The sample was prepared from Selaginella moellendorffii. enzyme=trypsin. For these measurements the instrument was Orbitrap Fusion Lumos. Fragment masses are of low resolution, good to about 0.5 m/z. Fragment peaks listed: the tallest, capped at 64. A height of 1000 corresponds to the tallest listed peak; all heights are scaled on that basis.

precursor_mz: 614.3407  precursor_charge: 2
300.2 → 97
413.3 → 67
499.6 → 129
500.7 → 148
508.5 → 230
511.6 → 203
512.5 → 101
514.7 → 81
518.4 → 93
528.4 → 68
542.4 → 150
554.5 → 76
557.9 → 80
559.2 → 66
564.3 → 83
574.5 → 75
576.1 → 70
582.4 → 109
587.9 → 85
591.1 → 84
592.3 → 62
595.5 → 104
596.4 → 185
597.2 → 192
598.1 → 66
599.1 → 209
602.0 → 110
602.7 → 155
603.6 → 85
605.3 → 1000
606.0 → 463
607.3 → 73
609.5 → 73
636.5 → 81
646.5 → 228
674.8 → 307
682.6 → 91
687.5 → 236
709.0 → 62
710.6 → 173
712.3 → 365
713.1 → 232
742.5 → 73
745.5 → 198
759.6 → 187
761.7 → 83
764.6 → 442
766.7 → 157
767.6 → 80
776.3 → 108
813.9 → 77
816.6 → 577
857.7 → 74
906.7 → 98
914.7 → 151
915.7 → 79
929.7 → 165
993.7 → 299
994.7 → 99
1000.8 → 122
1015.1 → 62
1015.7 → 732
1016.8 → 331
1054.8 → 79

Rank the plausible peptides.
IVTGFTYLASR
Match confidence: confident

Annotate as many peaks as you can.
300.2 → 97 [?]
413.3 → 67 [?]
499.6 → 129 [?]
500.7 → 148 [?]
508.5 → 230 [y_9^2]
511.6 → 203 [?]
512.5 → 101 [?]
514.7 → 81 [?]
518.4 → 93 [b_5]
528.4 → 68 [?]
542.4 → 150 [?]
554.5 → 76 [?]
557.9 → 80 [y_10^2]
559.2 → 66 [?]
564.3 → 83 [?]
574.5 → 75 [?]
576.1 → 70 [?]
582.4 → 109 [?]
587.9 → 85 [?]
591.1 → 84 [?]
592.3 → 62 [?]
595.5 → 104 [?]
596.4 → 185 [?]
597.2 → 192 [?]
598.1 → 66 [?]
599.1 → 209 [?]
602.0 → 110 [?]
602.7 → 155 [?]
603.6 → 85 [?]
605.3 → 1000 [p-H2O^2]
606.0 → 463 [?]
607.3 → 73 [?]
609.5 → 73 [y_5]
636.5 → 81 [?]
646.5 → 228 [?]
674.8 → 307 [?]
682.6 → 91 [?]
687.5 → 236 [?]
709.0 → 62 [?]
710.6 → 173 [y_6]
712.3 → 365 [?]
713.1 → 232 [?]
742.5 → 73 [?]
745.5 → 198 [?]
759.6 → 187 [?]
761.7 → 83 [?]
764.6 → 442 [b_7-H2O]
766.7 → 157 [?]
767.6 → 80 [?]
776.3 → 108 [?]
813.9 → 77 [?]
816.6 → 577 [?]
857.7 → 74 [y_7]
906.7 → 98 [?]
914.7 → 151 [y_8]
915.7 → 79 [y_8 isotope]
929.7 → 165 [?]
993.7 → 299 [?]
994.7 → 99 [?]
1000.8 → 122 [?]
1015.1 → 62 [?]
1015.7 → 732 [y_9]
1016.8 → 331 [y_9 isotope]
1054.8 → 79 [?]